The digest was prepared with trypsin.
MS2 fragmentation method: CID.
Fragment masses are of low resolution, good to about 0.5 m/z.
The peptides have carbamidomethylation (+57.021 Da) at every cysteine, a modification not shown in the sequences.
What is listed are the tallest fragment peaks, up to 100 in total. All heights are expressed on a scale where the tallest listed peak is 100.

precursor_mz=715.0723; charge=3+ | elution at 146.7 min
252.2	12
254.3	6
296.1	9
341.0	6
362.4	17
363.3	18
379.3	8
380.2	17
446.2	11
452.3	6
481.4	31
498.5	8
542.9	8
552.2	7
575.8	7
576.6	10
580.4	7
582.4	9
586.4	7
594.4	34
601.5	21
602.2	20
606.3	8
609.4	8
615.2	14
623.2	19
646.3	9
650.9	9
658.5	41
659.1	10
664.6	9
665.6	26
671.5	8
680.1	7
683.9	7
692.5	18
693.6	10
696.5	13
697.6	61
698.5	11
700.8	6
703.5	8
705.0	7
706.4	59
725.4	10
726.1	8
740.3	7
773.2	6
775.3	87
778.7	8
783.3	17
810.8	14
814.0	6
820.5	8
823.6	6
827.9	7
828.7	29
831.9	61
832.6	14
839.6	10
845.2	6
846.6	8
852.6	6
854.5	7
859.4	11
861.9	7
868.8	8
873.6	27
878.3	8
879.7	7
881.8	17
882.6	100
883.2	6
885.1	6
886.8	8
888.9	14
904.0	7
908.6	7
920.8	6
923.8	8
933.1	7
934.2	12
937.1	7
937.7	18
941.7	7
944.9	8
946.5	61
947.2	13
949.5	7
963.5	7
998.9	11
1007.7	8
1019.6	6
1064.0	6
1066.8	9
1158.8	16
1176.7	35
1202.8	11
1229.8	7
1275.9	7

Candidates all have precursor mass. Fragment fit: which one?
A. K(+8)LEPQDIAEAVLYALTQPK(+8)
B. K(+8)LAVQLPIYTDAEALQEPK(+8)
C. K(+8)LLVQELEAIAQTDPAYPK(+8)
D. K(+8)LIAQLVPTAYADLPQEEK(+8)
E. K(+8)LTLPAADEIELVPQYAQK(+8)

Answer: A

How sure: 0.99
Peak assignments:
252.2 y(2)
380.2 y(3)
481.4 y(4)
594.4 y(5)
665.6 y(6)
828.7 y(7)
941.7 y(8)
379.3 b(3)
832.6 b(7)
1202.8 b(11)
602.2 b(11)(2+)
658.5 b(12)(2+)
740.3 b(13)(2+)
775.3 b(14)(2+)
831.9 b(15)(2+)
882.6 b(16)(2+)
946.5 b(17)(2+)
363.3 y(3)-17
586.4 b(5)-18
873.6 b(16)-18(2+)
937.7 b(17)-18(2+)
362.4 b(3)-17 or y(3)-18
576.6 y(5)-18 or a(5)